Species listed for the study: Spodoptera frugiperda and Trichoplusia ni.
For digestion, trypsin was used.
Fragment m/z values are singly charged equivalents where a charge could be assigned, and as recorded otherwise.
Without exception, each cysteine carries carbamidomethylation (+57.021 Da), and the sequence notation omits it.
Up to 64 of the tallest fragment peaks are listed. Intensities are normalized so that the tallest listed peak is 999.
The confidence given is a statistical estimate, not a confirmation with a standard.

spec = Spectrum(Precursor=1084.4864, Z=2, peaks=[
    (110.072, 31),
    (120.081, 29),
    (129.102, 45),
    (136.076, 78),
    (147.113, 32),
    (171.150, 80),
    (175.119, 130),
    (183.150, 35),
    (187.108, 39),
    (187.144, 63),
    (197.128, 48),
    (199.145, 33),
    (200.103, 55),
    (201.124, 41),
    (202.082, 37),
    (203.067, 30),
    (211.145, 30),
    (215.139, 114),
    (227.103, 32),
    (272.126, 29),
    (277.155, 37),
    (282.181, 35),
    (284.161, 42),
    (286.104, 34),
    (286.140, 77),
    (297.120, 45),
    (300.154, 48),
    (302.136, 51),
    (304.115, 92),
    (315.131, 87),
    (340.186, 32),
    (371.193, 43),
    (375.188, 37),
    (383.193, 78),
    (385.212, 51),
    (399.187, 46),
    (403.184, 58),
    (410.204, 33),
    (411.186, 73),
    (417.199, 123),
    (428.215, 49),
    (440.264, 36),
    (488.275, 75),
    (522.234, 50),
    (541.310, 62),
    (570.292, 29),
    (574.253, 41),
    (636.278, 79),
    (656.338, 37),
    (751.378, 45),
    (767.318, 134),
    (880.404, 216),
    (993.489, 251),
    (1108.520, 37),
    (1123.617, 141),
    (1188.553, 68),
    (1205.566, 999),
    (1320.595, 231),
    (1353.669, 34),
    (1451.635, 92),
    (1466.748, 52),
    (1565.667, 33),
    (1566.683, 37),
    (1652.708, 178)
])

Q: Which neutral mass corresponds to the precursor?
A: (m/z − 1.00728) × 2 = 2166.958 Da.

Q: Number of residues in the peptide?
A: Peptide length = 19 residues.

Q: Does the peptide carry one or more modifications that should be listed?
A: No, there is none to report.

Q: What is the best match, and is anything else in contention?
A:
#1 LTSDVSNMDPDILMNSMER: 0.99

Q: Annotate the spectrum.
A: [(175.119, "y(1)"), (187.108, "int. VS"), (187.144, "a(2)"), (197.128, "b(2)-H2O"), (202.082, "int. SN"), (203.067, "int. SD"), (215.139, "b(2)"), (284.161, "b(3)-H2O"), (286.104, "int. TSD-H2O"), (302.136, "int. SDV"), (304.115, "int. TSD"), (399.187, "b(4)-H2O"), (403.184, "int. TSDV"), (417.199, "b(4)"), (522.234, "y(4)"), (570.292, "int. PDILM"), (636.278, "y(5)"), (767.318, "y(6)"), (880.404, "y(7)"), (993.489, "y(8)"), (1108.520, "y(9)"), (1205.566, "y(10)"), (1320.595, "y(11)"), (1451.635, "y(12)"), (1565.667, "y(13)"), (1566.683, "y(13) iso1"), (1652.708, "y(14)")]

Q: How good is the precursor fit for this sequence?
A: m/z (calc) = 1084.4870; error = -0.6 ppm.

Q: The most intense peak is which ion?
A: m/z 1205.566 is labelled y(10), which refers to the last 10 residues (PDILMNSMER), charge 1+.

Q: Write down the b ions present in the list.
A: b2 and b4.